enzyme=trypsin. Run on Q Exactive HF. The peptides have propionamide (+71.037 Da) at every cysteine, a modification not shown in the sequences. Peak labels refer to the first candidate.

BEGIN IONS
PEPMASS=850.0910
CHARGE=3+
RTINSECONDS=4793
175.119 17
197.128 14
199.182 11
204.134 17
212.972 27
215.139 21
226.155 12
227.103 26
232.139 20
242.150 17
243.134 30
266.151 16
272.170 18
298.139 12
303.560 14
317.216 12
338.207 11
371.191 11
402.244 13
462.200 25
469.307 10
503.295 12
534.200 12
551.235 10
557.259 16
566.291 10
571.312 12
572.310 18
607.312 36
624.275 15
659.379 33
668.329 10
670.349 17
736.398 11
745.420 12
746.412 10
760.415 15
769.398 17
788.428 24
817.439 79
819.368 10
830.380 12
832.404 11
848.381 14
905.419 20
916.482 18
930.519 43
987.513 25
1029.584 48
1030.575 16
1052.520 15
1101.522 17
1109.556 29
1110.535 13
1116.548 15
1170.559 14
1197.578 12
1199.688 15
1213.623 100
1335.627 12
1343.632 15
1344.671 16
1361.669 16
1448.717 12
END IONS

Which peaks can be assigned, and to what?
175.119 y1 +R | 232.139 y2 +G | 402.244 y4 +GI | 503.295 y5 +T | 659.379 y7 +GV | 788.428 y8 +E | 916.482 y9 +Q | 987.513 y10 +A | 1116.548 y11 +E | 1213.623 y12 +P | 607.312 y12++ | 551.235 b5 | 848.381 b8 +PSI | 905.419 b9 +G | 1101.522 b11 +PV | 1335.627 b13 +SF | 534.200 b5-NH3 | 830.380 b8-H2O | 1170.559 b12-H2O | 298.139 int PEA

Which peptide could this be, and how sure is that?
QFGM[Oxidation]APSIGPVSFPEAQEGVTGIGR (prob. 0.99)

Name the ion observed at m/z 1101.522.
The peak at m/z 1101.522 is the ion b11, which here means the first 11 residues (QFGMAPSIGPV), charge 1+.